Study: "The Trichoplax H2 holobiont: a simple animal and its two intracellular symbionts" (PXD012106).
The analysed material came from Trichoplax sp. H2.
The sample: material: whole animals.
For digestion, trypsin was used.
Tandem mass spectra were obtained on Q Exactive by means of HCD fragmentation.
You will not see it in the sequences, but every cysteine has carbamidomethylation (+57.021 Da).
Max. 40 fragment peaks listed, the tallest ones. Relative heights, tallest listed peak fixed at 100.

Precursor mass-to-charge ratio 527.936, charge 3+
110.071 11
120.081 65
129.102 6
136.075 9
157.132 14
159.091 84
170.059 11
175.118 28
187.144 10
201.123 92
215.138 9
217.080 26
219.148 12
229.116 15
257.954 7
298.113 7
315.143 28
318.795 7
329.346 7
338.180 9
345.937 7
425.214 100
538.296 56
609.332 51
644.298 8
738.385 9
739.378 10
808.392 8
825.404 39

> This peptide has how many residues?
Its length is 13 residues.

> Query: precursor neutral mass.
A neutral mass of 1580.786 Da follows from (m/z − 1.00728) × 3.

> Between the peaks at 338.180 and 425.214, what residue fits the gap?
The difference is 87.034, which corresponds to serine (S), residue mass 87.032.

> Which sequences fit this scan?
  DLWQTLSEAISYR (almost certain)

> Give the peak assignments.
175.118 = y1+ | 338.180 = y2+ | 425.214 = y3+ | 538.296 = y4+ | 609.332 = y5+ | 738.385 = y6+ | 825.404 = y7+ | 229.116 = b2+ | 644.298 = b5+ | 808.392 = y7-NH3+ | 739.378 = b6-H2O+ | 201.123 = a2+ | 187.144 = TL-CO internal | 215.138 = TL internal | 217.080 = SE internal | 315.143 = WQ internal | 136.075 = imm(Y) | 159.091 = imm(W)

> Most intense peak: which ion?
The ion at m/z 425.214 is y3+, corresponding to the last 3 residues (SYR), charge 1+.

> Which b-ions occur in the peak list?
b2 and b5.

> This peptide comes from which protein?
Aminopeptidase (TRIADDRAFT_20166, B3RHX4, Trichoplax adhaerens), residues 462 to 474.